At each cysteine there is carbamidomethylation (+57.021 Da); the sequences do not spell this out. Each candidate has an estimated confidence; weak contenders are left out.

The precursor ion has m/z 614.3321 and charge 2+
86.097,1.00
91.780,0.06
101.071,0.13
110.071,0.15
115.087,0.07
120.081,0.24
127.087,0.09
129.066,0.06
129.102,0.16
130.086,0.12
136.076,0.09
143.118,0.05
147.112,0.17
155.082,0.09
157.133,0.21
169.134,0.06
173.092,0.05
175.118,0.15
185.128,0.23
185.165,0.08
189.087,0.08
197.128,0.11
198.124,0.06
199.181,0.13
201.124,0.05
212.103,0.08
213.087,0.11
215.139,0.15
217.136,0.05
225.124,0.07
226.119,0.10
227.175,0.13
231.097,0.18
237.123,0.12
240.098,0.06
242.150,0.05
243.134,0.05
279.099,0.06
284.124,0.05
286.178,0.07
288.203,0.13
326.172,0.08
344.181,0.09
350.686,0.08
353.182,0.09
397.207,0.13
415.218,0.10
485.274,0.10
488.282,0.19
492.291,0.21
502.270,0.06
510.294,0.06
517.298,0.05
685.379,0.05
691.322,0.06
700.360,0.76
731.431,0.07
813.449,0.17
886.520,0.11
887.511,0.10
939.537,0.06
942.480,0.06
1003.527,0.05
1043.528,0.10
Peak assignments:
y1 +R	175.118
y2 +L	288.203
y4 +AE	488.282
y6 +PD	700.360
y6++	350.686
y7 +L	813.449
y8 +E	942.480
y9 +T	1043.528
b2 +LA	185.128
b3 +T	286.178
b4 +E	415.218
b4-H2O	397.207
b5-H2O	510.294
a2	157.133
int(AT-H2O)	155.082
int(AT)	173.092
int(PD)	213.087
int(EL-CO)	215.139
int(EL-H2O)	225.124
int(TE)	231.097
int(EL)	243.134
int(PDA)	284.124
int(LPD)	326.172
int(TEL)	344.181
Imm-L/I	86.097
Sequence: LATELPDAELR
Reliability: secure
Modified residues: none; Molecular formula: C53H90N14O19; Calculated monoisotopic mass: 1226.6507 Da; Matched intensity: 55%; From protein: Cullin-5 (Cul5, Q9D5V5); Taxon: Mus musculus; Precursor neutral mass: 1226.650 Da; Order taken from the database: L1-A2, P6-D7, A8-E9

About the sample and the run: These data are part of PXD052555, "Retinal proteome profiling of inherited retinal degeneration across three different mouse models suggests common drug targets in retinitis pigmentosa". The sample is from Mus musculus. Recorded for this sample: material: retina; genotype: wild type; health: healthy; time: postnatal day 38; setting: dark rearing to postnatal day 28, then cyclic light rearing for 9 days; sex: female. Digestion enzyme: trypsin. Fragment spectra were generated by HCD and measured on Q Exactive.